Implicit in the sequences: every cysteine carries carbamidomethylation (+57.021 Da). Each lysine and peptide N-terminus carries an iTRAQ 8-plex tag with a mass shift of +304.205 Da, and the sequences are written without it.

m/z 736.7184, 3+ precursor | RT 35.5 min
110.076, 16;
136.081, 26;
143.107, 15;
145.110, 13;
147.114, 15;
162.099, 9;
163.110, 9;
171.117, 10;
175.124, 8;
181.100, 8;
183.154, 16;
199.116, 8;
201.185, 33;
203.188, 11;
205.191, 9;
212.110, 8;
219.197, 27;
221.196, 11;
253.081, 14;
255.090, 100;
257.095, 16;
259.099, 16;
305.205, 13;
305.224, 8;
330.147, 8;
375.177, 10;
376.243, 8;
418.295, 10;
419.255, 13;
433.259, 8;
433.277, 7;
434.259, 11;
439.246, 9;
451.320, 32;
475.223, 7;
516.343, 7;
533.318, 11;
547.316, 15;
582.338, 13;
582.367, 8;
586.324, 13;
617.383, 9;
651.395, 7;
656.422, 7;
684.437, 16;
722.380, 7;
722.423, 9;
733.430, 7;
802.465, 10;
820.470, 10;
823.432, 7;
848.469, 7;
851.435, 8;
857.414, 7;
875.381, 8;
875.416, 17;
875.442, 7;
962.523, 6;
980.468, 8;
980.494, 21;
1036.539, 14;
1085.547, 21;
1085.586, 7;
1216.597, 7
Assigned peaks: 451.320: y1 +K | 582.367: y2 +M | 433.277: b1 +Q | 722.423: b4 +FAA
Peptide: QFAAEEISSM[+15.9949]VLMK - probable, 85% / another sequence or form - unlikely, 15%
Formula: C83[13C]14H162N22[15N]2O29S2; Precursor mass error: -20.7 ppm; Explained intensity: 7%; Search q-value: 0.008; Species: Arachis hypogaea; Observed mass: 2207.133 Da

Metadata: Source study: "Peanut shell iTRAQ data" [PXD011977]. The sample is from Arachis hypogaea. Sample details: run type: fraction series; material: shell; extract: high-pH reversed-phase peptide fraction; itraq channels: mixed treatment conditions. Digestion protease: trypsin. Instrument: TripleTOF 5600.